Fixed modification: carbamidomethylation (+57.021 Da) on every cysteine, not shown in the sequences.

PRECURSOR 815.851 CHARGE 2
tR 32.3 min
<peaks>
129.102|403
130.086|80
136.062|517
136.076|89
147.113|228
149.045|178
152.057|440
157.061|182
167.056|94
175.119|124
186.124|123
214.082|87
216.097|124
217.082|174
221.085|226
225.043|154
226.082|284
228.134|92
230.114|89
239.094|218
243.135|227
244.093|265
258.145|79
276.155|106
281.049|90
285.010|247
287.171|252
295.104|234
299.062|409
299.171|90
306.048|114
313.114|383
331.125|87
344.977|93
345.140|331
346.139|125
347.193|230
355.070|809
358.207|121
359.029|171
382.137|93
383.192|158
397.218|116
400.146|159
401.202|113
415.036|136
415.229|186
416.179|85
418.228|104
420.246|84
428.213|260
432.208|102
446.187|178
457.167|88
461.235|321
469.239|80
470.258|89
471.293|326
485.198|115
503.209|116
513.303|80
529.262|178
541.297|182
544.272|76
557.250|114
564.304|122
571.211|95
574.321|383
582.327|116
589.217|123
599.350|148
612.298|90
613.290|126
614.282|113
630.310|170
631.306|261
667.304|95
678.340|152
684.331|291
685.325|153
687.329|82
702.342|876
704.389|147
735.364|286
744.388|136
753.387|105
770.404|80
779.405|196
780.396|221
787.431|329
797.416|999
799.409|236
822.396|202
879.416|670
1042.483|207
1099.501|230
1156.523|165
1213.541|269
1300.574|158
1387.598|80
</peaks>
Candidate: [Acetyl]-GGSSSGGGYGSGGGGSSSVK
Probability correct: 80%
Neutral mass: 1629.687 Da
Explained peaks:
* 129.102 = y1-H2O
* 130.086 = y1-NH3
* 136.076 = imm Y
* 147.113 = y1
* 157.061 = b2
* 216.097 = a3
* 226.082 = b3-H2O
* 244.093 = b3
* 313.114 = b4-H2O
* 331.125 = b4
* 400.146 = b5-H2O
* 420.246 = y4
* 457.167 = b6-H2O
* 564.304 = y6
* 571.211 = b8-H2O
* 589.217 = b8
* 678.340 = y8
* 735.364 = y9
* 822.396 = y10
* 879.416 = y11
* 1042.483 = y12
* 1099.501 = y13
* 1156.523 = y14
* 1213.541 = y15
* 1300.574 = y16
* 1387.598 = y17

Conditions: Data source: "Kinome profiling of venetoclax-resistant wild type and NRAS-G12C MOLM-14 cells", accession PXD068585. In terms of species, the sample is from Homo sapiens. Recorded for this sample: strain: MOLM-14; material: cells; genotype: NRAS G12C; extract: multiplexed kinase inhibitor bead enrichment. Protease used: trypsin. Fragmentation: HCD; instrument: Q Exactive HF.